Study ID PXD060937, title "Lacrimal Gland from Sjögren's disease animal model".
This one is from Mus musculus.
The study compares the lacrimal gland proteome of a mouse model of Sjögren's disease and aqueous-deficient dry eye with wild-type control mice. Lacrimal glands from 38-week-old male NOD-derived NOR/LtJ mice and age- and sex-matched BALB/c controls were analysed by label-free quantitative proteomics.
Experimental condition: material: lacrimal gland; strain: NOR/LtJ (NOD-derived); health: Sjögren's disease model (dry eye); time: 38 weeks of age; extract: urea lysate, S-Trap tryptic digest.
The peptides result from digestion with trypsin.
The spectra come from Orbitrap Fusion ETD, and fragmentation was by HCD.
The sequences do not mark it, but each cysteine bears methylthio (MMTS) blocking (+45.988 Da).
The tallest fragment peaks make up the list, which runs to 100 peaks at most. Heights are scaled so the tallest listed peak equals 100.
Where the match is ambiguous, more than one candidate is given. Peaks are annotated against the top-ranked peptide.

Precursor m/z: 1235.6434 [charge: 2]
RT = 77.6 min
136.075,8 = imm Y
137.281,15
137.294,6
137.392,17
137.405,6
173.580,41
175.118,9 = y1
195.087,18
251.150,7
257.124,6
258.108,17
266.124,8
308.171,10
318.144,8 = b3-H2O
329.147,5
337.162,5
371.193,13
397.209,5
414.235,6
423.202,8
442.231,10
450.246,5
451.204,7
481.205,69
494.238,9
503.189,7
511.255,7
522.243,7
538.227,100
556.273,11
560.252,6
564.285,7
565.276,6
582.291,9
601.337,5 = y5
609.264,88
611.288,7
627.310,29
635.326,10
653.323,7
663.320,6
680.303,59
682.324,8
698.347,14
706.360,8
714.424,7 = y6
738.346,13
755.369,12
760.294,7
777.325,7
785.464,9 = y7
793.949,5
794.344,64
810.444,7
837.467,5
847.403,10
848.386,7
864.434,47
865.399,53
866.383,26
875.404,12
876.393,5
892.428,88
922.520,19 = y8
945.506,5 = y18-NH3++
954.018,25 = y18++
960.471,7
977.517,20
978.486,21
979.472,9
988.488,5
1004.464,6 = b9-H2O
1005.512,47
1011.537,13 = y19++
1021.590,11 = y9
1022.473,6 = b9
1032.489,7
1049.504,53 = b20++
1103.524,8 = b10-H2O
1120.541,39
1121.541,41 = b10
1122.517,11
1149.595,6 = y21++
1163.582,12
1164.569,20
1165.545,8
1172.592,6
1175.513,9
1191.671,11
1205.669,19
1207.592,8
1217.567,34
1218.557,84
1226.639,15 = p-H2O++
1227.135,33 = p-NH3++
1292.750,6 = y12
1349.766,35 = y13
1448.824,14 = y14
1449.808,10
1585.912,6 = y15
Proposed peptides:
- ATYLN[Deamidated]SFSHVGTGIVHAINNVVR (confidence 98%)
PTMs: deamidation on N5; Mass error: -1.7 ppm; Source protein: Collagen alpha-2(VI) chain (Col6a2, Q02788); Residues: 923-945; Neutral mass: 2469.272 Da; Residues whose order the peaks leave open: A1-T2, Y3-L4, S6-S8, T12-I14